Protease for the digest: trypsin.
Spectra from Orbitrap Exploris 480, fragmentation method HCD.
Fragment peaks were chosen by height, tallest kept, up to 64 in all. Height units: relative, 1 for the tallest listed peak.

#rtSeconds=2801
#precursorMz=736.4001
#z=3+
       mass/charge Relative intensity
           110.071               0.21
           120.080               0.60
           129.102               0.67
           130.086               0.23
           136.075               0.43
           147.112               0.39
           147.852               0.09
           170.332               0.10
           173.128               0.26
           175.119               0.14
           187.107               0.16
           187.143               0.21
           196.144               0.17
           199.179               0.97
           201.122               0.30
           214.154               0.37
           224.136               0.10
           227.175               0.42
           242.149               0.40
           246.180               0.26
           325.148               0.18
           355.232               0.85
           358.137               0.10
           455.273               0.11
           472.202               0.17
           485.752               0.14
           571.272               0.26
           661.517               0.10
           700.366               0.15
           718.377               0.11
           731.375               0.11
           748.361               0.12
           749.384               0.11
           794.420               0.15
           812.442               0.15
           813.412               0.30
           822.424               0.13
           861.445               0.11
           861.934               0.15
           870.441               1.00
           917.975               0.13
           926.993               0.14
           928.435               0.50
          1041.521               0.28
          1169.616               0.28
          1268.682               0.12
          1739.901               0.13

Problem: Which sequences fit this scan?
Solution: IIQIPSGTEVKIDGSFFEVK
Reliability: confident

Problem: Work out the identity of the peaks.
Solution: 120.080: F immonium; 129.102: y1-H2O; 130.086: y1-NH3; 147.112: y1; 199.179: a2; 214.154: int(IQ-CO); 227.175: b2; 242.149: int(IQ); 246.180: y2; 355.232: b3; 472.202: int(PSGTE); 571.272: int(PSGTEV); 813.412: y7; 861.445: y16-H2O++; 861.934: y16-NH3++; 870.441: y16++; 917.975: y17-H2O++; 928.435: y8; 1041.521: y9; 1169.616: y10; 1268.682: y11

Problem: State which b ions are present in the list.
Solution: b2 and b3.

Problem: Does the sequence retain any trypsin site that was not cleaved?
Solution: Number missed: 1, directly after K11.